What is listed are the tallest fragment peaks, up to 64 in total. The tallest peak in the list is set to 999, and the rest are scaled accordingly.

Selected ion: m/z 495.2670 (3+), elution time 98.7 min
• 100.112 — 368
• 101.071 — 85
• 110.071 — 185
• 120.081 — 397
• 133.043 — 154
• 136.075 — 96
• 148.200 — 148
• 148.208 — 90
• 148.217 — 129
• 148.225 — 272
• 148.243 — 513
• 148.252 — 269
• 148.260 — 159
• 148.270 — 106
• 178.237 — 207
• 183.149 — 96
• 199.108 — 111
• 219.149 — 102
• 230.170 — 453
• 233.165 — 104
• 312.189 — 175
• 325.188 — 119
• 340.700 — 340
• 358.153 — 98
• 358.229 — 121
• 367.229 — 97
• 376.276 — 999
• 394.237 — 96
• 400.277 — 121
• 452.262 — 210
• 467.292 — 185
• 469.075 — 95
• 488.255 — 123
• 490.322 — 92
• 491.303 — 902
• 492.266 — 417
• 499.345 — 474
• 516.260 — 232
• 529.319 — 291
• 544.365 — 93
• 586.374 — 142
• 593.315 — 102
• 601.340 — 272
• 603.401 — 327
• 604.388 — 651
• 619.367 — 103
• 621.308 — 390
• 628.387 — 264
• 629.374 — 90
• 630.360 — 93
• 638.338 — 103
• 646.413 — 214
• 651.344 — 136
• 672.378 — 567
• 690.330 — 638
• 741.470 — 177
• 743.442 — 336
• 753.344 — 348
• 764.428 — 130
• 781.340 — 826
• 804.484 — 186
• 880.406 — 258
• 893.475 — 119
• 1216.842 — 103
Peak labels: y1 +K[TMT6plex] = 376.28; y2 +D = 491.30; y3 +L = 604.39; b2 +[TMT6plex]-FD = 492.27; b3 +E = 621.31; b4 +C[Carbamidomethyl] = 781.34; b5 +V = 880.41; y3-H2O = 586.37; y6-NH3²⁺ = 488.26; a3 = 593.32; a4 = 753.34; immonium F = 120.08; immonium C(cam) = 133.04; cleaved tag = 230.17
Likeliest peptide: [TMT6plex]-FDEC[Carbamidomethyl]VLDK[TMT6plex] [0.99]
Chemical formula: C60[13C]8H108N12[15N]2O20S | Monoisotopic mass: 1482.7794 Da | Intensity explained: 39% | Bond coverage: 6 of 7 | Source protein: NADH dehydrogenase [ubiquinone] 1 alpha subcomplex subunit 8 (NDUFA8, A0ABI7XNX8) | Residues: 204-211 | Taxon: Felis catus | Observed mass: 1482.779 Da

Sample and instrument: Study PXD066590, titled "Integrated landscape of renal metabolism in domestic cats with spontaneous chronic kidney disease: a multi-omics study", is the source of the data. Material from Felis catus was analysed. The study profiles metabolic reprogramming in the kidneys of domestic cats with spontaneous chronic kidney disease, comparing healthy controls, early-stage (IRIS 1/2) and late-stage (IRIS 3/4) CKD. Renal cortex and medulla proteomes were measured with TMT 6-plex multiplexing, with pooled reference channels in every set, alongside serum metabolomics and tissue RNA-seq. The sample: material: kidney medulla. Proteolytic enzyme: trypsin. Spectra were acquired on Orbitrap Fusion Lumos.